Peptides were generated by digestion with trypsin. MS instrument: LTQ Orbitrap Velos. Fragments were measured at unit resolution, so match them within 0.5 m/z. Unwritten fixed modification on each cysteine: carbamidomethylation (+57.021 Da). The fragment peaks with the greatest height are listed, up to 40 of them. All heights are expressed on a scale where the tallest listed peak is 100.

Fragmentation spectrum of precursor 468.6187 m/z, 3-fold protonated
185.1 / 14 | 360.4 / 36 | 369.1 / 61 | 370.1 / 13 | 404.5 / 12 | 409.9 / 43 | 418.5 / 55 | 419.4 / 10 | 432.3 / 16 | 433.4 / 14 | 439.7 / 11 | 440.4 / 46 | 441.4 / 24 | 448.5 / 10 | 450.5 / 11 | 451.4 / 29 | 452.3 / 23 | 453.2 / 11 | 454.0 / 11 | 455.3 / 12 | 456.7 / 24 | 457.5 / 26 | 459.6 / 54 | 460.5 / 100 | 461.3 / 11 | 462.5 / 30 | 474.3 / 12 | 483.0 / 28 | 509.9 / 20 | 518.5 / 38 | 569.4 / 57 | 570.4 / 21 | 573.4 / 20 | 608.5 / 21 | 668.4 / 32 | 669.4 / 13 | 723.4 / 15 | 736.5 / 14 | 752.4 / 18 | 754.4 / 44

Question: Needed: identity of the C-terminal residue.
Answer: Arginine, R.

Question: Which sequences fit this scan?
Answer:
1. KRPLLQVEAPPR [secure, 99%]

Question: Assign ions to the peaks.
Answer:
mz,ion
185.1,y3++
440.4,y4
569.4,y5
668.4,y6
455.3,y8++
608.5,b5
736.5,b6
418.5,b7++
483.0,b8++
518.5,b9++
369.1,b6++ or y3
570.4,y5 13C
669.4,y6 13C

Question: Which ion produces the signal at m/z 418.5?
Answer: The peak at m/z 418.5 is b7++: the first 7 residues (KRPLLQV), charge 2+.

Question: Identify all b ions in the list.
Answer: b5, b6, b7, b8 and b9.

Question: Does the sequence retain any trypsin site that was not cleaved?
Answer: Yes, 1: after K1.

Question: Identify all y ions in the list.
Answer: y3, y4, y5, y6 and y8.